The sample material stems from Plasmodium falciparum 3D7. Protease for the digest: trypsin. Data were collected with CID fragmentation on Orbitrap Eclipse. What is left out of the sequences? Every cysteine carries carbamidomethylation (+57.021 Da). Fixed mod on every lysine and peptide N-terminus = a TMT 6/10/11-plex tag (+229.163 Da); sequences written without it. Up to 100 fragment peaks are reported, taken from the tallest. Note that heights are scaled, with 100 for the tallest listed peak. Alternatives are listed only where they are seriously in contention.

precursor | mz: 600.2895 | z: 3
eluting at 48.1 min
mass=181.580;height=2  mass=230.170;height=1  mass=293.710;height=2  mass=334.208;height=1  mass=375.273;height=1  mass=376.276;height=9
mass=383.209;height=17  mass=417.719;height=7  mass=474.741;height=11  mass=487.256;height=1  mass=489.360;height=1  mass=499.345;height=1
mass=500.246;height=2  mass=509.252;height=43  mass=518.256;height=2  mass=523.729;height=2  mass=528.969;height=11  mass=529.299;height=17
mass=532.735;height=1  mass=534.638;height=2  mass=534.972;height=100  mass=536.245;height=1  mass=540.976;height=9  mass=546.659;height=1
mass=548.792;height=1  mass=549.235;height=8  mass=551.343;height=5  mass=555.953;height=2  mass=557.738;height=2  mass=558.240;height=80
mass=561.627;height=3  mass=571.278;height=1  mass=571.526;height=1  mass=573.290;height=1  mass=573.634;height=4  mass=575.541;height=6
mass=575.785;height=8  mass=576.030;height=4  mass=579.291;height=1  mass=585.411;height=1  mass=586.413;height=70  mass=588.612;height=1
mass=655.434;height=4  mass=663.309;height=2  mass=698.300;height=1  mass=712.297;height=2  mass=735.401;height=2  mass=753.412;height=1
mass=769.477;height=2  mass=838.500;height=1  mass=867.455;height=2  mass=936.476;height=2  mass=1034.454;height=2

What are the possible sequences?
TRYDS[Phospho]NS[Phospho]PIK
Probability: 0.99

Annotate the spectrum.
558.240 b7-H3PO4++
586.413 y3
383.209 b4++
474.741 b6-H3PO4++
376.276 y1
417.719 b5-H3PO4++
655.434 y4-H3PO4
712.297 b9++
936.476 y6-H3PO4
663.309 b9-H3PO4++
293.710 y3++
735.401 y4-H2O
523.729 b6++
769.477 y5-H3PO4
1034.454 y6
867.455 y5
230.170 cleaved tag
489.360 y2
753.412 y4

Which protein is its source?
Uncharacterized protein (PF3D7_1339700, A0A5K1K969), residues 984 to 993.

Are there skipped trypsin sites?
The count is 1, after R2.